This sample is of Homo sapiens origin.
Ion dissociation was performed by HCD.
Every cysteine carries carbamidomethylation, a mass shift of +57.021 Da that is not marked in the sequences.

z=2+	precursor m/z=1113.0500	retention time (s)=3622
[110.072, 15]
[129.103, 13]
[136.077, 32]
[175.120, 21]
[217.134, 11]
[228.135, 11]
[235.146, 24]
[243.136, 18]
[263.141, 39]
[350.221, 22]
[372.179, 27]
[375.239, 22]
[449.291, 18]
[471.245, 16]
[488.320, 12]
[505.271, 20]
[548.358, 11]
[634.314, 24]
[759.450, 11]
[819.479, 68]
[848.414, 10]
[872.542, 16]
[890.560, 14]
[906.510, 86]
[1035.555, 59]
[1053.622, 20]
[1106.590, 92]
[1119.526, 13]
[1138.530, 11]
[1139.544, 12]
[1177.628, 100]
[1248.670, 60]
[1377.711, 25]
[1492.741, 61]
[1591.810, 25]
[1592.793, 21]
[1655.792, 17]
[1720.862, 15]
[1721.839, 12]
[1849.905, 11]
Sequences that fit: {"YVLEEVDEAAAESPSFLSLR": "90%"}
Modifications: none
Chemical formula: C99H153N23O35
Matched intensity: 78%
From protein: Cytoplasmic protein NCK2 (NCK2, O43639)
Position in protein: 164-183
Observed mass: 2224.085 Da
Stretches of unproven order: Y1-V2, P14-F16, S18-L19
Matched peaks:
- Y immonium, 136.08
- y1, 175.12
- a2, 235.15
- LE internal, 243.14
- b2, 263.14
- LEE internal, 372.18
- y3, 375.24
- y4, 488.32
- b4, 505.27
- b5, 634.31
- y7, 819.48
- b7, 848.41
- y8, 906.51
- y9, 1035.56
- y10, 1106.59
- b10, 1119.53
- y11, 1177.63
- y12, 1248.67
- y13, 1377.71
- y14, 1492.74
- y15, 1591.81
- y16, 1720.86
- y17, 1849.91